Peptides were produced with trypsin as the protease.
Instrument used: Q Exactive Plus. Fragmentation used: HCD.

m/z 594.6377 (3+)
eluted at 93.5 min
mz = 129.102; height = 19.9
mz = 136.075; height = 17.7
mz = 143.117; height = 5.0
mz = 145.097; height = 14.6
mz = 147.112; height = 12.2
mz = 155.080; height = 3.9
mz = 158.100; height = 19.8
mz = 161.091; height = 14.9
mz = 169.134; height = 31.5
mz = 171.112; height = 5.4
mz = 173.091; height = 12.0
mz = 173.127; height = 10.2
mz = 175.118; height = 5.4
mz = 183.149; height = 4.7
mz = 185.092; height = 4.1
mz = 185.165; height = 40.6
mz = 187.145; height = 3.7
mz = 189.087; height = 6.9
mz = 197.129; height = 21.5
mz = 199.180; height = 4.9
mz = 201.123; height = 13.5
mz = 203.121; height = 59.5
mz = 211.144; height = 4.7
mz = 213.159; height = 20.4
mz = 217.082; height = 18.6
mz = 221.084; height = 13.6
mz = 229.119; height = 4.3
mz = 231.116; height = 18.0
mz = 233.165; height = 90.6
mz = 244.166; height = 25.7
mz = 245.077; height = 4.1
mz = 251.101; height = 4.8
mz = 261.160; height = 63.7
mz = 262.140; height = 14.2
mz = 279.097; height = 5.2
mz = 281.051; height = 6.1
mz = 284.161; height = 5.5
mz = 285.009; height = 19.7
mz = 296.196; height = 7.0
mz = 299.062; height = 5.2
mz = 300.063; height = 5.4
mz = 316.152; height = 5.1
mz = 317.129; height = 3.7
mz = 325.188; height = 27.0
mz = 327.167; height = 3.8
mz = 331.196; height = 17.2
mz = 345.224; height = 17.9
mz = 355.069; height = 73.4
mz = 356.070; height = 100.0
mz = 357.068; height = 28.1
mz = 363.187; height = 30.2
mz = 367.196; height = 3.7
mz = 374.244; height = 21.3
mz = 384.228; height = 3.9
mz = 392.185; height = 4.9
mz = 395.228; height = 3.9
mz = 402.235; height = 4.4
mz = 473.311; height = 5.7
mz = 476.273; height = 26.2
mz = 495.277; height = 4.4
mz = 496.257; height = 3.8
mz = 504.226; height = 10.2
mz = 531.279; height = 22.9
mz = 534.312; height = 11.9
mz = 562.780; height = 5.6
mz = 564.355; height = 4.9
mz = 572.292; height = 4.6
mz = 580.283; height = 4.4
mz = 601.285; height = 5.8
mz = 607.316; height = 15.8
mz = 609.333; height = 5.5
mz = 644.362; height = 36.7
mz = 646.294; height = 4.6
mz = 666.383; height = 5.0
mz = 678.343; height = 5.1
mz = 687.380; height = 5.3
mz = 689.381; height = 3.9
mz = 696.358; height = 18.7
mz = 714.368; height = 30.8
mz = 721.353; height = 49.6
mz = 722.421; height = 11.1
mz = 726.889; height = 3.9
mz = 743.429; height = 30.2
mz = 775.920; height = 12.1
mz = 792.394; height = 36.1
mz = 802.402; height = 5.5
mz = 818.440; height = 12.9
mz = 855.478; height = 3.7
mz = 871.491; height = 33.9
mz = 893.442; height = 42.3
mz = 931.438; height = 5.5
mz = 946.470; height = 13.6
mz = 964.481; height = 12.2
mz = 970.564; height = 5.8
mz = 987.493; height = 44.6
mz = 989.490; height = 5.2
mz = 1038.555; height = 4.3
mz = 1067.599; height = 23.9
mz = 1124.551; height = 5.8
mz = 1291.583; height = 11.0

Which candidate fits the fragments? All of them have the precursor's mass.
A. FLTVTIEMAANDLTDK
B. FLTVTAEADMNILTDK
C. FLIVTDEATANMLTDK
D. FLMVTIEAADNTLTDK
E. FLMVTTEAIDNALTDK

Answer: C, FLIVTDEATANMLTDK. Match counts for b and y ions: 5 for A, 5 for B, 14 for C, 5 for D and 6 for E.

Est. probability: 0.99
Peak labels:
m/z 233.17: a2
m/z 261.16: b2
m/z 721.35: y6
m/z 893.44: y8
m/z 792.39: y7
m/z 363.19: y3
m/z 476.27: y4
m/z 374.24: b3
m/z 129.10: y1-H2O
m/z 607.32: y5
m/z 262.14: y2
m/z 946.47: y9-H2O
m/z 818.44: b7
m/z 964.48: y9
m/z 147.11: y1
m/z 173.09: y3-H2O 2+
m/z 1291.58: y12-H2O
m/z 473.31: b4
m/z 316.15: internal VTD
m/z 646.29: y12-H2O 2+
m/z 689.38: b6
m/z 317.13: internal ANM
Likely interfering peptide: HSGITLLMEDLNDGLR/3 at m/z 595.31, with y1 175.12, y3 345.22, b6 609.33, y6 687.38, b7 722.42, y7 802.40